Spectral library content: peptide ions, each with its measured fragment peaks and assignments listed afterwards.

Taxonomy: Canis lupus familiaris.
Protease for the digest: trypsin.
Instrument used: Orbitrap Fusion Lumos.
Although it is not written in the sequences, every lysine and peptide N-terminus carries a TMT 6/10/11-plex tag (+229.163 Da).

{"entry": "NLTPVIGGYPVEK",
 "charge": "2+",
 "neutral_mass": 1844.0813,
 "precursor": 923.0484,
 "msms": [[103.992, 4], [120.217, 6], [138.992, 6], [142.538, 6], [147.974, 100], [148.175, 6], [184.711, 8], [197.128, 8, "int PV"], [230.170, 58, "tag ion"], [277.061, 8], [316.218, 16, "a_1"], [344.213, 49, "b_1"], [344.953, 8], [376.276, 29, "y_1"], [429.302, 19, "a_2"], [457.298, 42, "b_2"], [505.319, 13, "y_2"], [514.317, 10], [515.509, 10], [517.965, 8], [530.351, 8, "a_3"], [558.345, 37, "b_3"], [563.115, 8], [645.971, 8], [701.440, 53, "y_4"], [703.783, 9], [754.466, 17, "b_5"], [978.546, 16, "y_7"], [1117.665, 10], [1145.657, 12], [1287.749, 12, "y_10"], [1288.753, 34], [1605.443, 12]]}
Confidence in the match: almost certain

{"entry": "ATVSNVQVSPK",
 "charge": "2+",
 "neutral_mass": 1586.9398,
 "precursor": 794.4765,
 "msms": [[136.389, 3], [143.430, 3], [164.501, 3], [172.073, 3], [173.149, 6], [176.159, 8], [186.153, 4], [188.159, 6], [193.829, 3], [202.081, 4], [205.096, 4], [230.169, 94, "tag ion"], [248.180, 5], [273.212, 7, "a_1"], [289.206, 15], [301.206, 12, "b_1"], [306.144, 6], [317.183, 4], [317.201, 64], [360.243, 28], [370.228, 7], [374.260, 5, "a_2"], [376.274, 13, "y_1"], [388.238, 86], [402.254, 29, "b_2"], [445.259, 18], [445.295, 6], [461.290, 24], [471.275, 11], [473.327, 66, "y_2"], [489.285, 100], [501.321, 10, "b_3"], [507.295, 5], [518.310, 5], [546.307, 20], [557.207, 4], [560.359, 27, "y_3"], [562.338, 22], [572.322, 27], [588.355, 10, "b_4"], [590.333, 69], [608.344, 60], [659.428, 9, "y_4"], [674.403, 7, "a_5"], [702.396, 27, "b_5"], [706.703, 4], [732.389, 5], [748.416, 5], [750.397, 20], [758.404, 9], [770.458, 6, "y_5-NH3"], [776.412, 30], [787.483, 11, "y_5"], [801.465, 20, "b_6"], [886.554, 6, "y_6"], [929.523, 27, "b_7"], [984.974, 4], [1000.593, 5, "y_7"], [1028.592, 14, "b_8"], [1087.627, 12, "y_8"], [1115.620, 15, "b_9"], [1179.893, 4], [1432.820, 10], [1569.935, 7]]}
Confidence in the match: almost certain

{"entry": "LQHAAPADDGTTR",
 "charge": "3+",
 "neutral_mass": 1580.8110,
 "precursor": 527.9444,
 "msms": [[110.071, 41, "immonium H"], [141.102, 8, "int AP-CO"], [147.956, 2], [147.964, 4], [147.975, 8], [147.984, 3], [147.993, 3], [169.097, 5, "int AP"], [173.150, 2], [175.119, 8, "y_1"], [190.385, 2], [230.170, 10, "tag ion"], [248.181, 3], [259.140, 4, "y_2-NH3"], [276.167, 2, "y_2"], [282.178, 6], [284.125, 5, "int PAD"], [304.190, 3], [315.260, 2, "a_1"], [326.211, 5], [343.255, 16, "b_1"], [360.282, 5], [382.265, 2], [399.150, 5, "int PADD"], [416.226, 3, "y_4-H2O"], [416.359, 2], [425.965, 2], [433.730, 3], [434.237, 42, "y_4"], [443.318, 6, "a_2"], [449.557, 2], [470.309, 4], [471.314, 97, "b_2"], [519.325, 2], [531.602, 2], [532.236, 2, "y_5-NH3"], [539.212, 4], [540.512, 2], [549.264, 27, "y_5"], [580.378, 39, "a_3"], [608.372, 100, "b_3"], [647.261, 2, "y_6-NH3"], [651.414, 4, "a_4"], [664.292, 18, "y_6"], [679.410, 45, "b_4"], [711.174, 2], [722.454, 3, "a_5"], [731.310, 2], [735.329, 23, "y_7"], [736.895, 2], [750.447, 15, "b_5"], [788.364, 2], [814.370, 3, "y_8-H2O"], [832.381, 71, "y_8"], [899.426, 3], [903.417, 15, "y_9"], [938.484, 4], [974.457, 5, "y_10"], [1032.233, 2], [1054.549, 8], [1274.395, 2], [1321.341, 2], [1390.039, 3], [1442.449, 2]]}
Confidence in the match: almost certain

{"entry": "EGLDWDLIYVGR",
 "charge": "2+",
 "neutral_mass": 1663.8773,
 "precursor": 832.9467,
 "msms": [[109.208, 9], [109.487, 9], [122.496, 9], [125.361, 11], [136.075, 18, "immonium Y"], [144.750, 12], [155.401, 13], [175.119, 17, "y_1"], [178.295, 14], [230.170, 56, "tag ion"], [236.538, 14], [359.213, 20, "b_1"], [480.847, 16], [494.272, 17, "y_4"], [644.344, 84, "b_4"], [671.184, 15], [720.441, 78, "y_6"], [834.911, 18], [849.102, 18], [945.452, 100, "b_6"], [1021.548, 79, "y_8"], [1058.536, 60, "b_7"], [1171.614, 22, "b_8"], [1306.689, 30, "y_11"], [1507.763, 36], [1509.767, 19]]}
Confidence in the match: almost certain

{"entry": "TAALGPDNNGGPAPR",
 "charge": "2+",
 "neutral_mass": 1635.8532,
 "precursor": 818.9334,
 "msms": [[104.989, 15], [107.318, 13], [108.024, 14], [117.731, 18], [121.642, 14], [137.591, 19], [139.796, 18], [147.947, 23], [147.955, 34], [147.965, 43], [147.975, 95], [147.984, 36], [147.995, 28], [165.511, 17], [173.149, 20], [175.119, 32, "y_1"], [191.016, 19], [212.751, 20], [230.170, 100, "tag ion"], [253.847, 23], [255.145, 55, "y_2-NH3"], [331.217, 49, "b_1"], [402.255, 98, "b_2"], [473.293, 97, "b_3"], [498.197, 29, "int PDNNG"], [586.377, 45, "b_4"], [608.893, 63], [782.391, 78, "y_8"], [836.119, 26], [994.462, 24, "y_10"], [1051.487, 46, "y_11"], [1165.585, 25], [1236.616, 36], [1307.654, 45], [1408.705, 26], [1467.740, 25], [1482.737, 66], [1551.040, 33]]}
Confidence in the match: almost certain

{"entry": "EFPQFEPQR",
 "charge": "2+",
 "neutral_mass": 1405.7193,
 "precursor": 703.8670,
 "msms": [[100.602, 4], [101.672, 4], [103.461, 4], [104.166, 4], [110.071, 10], [115.086, 5], [116.662, 4], [117.164, 5], [120.080, 13, "immonium F"], [141.507, 6], [143.455, 6], [170.076, 6], [173.149, 7], [175.118, 45, "y_1"], [179.312, 6], [188.159, 13], [198.122, 7, "int PQ-CO"], [226.117, 34, "int PQ"], [230.169, 100, "tag ion"], [235.431, 7], [243.143, 8], [248.179, 10], [268.138, 8], [286.150, 13, "y_2-NH3"], [306.982, 8], [319.064, 7], [331.216, 39, "a_1"], [345.194, 12], [359.211, 81, "b_1"], [366.175, 21], [373.186, 9, "int FPQ"], [376.274, 28], [376.301, 10], [383.202, 48, "y_3-NH3"], [400.228, 90, "y_3"], [443.229, 7], [469.175, 8], [478.284, 25, "a_2"], [502.228, 12, "int PQFE"], [506.278, 79, "b_2"], [529.265, 8, "y_4"], [536.621, 7], [649.290, 15], [650.386, 9], [676.341, 13, "y_5"], [731.388, 65, "b_4"], [787.368, 9, "y_6-NH3"], [834.366, 7], [850.457, 27, "a_5"], [878.455, 33, "b_5"], [901.447, 80, "y_7"], [918.462, 10], [979.505, 18, "a_6"], [981.528, 9], [1007.497, 48, "b_6"], [1048.517, 51, "y_8"], [1177.555, 20], [1248.593, 45], [1249.833, 8], [1251.605, 49]]}
Confidence in the match: almost certain